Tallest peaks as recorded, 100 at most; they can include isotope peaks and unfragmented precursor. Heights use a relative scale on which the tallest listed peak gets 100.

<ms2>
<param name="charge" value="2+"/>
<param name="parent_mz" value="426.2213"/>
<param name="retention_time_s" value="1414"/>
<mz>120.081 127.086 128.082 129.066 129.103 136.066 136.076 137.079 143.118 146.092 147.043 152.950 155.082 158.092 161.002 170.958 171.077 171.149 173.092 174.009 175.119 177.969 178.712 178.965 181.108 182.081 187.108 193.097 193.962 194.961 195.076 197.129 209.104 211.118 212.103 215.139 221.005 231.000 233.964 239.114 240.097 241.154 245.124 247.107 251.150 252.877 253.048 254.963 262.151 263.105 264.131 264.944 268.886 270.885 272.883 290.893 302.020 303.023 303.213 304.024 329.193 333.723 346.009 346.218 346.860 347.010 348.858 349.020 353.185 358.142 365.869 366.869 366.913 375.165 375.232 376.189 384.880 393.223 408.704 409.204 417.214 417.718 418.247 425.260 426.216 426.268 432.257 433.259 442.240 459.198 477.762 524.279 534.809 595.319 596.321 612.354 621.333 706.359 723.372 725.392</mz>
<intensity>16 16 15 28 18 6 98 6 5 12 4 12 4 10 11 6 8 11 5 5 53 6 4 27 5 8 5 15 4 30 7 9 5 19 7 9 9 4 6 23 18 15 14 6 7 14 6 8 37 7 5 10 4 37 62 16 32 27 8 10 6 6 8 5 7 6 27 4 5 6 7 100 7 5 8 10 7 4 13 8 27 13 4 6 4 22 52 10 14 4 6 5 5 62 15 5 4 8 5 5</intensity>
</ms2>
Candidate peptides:
1. QQYGISR (99%)
PTMs: none
Chemical formula: C36H58N12O12
Error: -2.0 ppm
Bonds covered: 6 of 6
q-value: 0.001
Species: Echinicola pacifica
Measured neutral mass: 850.428 Da
Assignments: 136.076 imm Y | 137.079 imm Y isotope | 158.092 y1-NH3 | 175.119 y1 | 239.114 b2-H2O | 240.097 b2-NH3 | 245.124 y2-NH3 | 262.151 y2 | 353.185 y6-H2O^2 | 375.232 y3 | 417.214 parent-H2O^2 | 417.718 parent-H2O^2 isotope | 432.257 y4 | 433.259 y4 isotope | 459.198 b4-H2O | 595.319 y5 | 596.321 y5 isotope | 723.372 y6

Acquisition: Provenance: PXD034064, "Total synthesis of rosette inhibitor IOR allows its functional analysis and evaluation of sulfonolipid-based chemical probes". The sample was digested using trypsin.